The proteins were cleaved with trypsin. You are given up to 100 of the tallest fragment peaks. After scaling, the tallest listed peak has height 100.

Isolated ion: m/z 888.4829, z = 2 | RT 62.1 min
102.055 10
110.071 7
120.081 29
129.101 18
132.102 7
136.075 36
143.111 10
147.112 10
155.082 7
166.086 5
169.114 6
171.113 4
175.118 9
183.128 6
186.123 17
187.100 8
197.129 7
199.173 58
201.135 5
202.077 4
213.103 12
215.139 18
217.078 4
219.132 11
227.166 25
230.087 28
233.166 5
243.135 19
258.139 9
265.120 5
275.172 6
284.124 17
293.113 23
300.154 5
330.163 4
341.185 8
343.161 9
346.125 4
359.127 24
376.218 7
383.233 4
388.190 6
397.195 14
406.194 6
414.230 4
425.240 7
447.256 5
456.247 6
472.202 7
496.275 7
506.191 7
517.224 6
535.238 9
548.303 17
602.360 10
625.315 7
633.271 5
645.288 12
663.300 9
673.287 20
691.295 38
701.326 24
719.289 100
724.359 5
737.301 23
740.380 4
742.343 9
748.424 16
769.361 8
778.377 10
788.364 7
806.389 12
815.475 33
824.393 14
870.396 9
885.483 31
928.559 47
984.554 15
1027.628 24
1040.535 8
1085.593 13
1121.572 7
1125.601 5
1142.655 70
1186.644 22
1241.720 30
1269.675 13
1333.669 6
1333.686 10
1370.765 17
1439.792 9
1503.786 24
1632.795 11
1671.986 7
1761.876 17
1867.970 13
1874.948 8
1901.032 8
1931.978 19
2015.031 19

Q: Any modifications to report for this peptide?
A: No, none.

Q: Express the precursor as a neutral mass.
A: First m/z − 1.00728, then × 2: 1774.951 Da.

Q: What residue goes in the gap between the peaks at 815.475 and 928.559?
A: The step is 113.084; leucine or isoleucine (L/I) has residue mass 113.084 and matches it.

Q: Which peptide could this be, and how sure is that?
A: ELYEVDVLNVNTLVR [99%]

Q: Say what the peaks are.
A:
175.12 y1
602.36 y5
815.48 y7
928.56 y8
1027.63 y9
1142.66 y10
1241.72 y11
1370.77 y12
243.14 b2
406.19 b3
535.24 b4
388.19 b3-H2O
517.22 b4-H2O
102.06 a1
215.14 a2
136.08 imm Y

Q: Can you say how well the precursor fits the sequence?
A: Calculation gives m/z 888.4805, hence an error of +2.7 ppm.